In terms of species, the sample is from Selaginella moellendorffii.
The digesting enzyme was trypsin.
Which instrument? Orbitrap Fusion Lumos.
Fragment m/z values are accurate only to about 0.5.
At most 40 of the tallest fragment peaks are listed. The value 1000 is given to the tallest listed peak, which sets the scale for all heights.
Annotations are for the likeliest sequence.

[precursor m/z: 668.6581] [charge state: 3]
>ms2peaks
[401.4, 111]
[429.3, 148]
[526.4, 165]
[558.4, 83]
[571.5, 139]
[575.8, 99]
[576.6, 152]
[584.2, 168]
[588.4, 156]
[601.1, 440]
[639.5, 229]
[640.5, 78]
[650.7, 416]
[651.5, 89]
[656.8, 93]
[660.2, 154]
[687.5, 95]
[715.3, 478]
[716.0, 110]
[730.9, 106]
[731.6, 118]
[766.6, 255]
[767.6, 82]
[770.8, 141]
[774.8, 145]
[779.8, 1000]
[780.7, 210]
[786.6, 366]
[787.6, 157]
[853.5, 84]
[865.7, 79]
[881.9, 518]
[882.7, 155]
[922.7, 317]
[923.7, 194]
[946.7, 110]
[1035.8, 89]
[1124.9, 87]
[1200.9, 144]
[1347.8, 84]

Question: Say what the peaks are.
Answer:
| m/z | ion |
|---|---|
| 526.4 | y4 |
| 639.5 | y5 +I |
| 786.6 | y6 +F |
| 1200.9 | y9 +REE |
| 601.1 | y9(2+) |
| 650.7 | y10(2+) +V |
| 715.3 | y11(2+) +E |
| 779.8 | y12(2+) +E |
| 881.9 | y14(2+) +GF |
| 588.4 | y14(3+) |
| 429.3 | b4-H2O |
| 558.4 | b5-H2O |
| 687.5 | b6-H2O |
| 640.5 | y5 isotope |
| 787.6 | y6 isotope |

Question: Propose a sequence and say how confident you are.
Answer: ELGFEEVREEFISEYK
Reliability: confident
Alternatives: none found

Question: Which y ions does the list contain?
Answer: y4, y5, y6, y9, y10, y11, y12 and y14.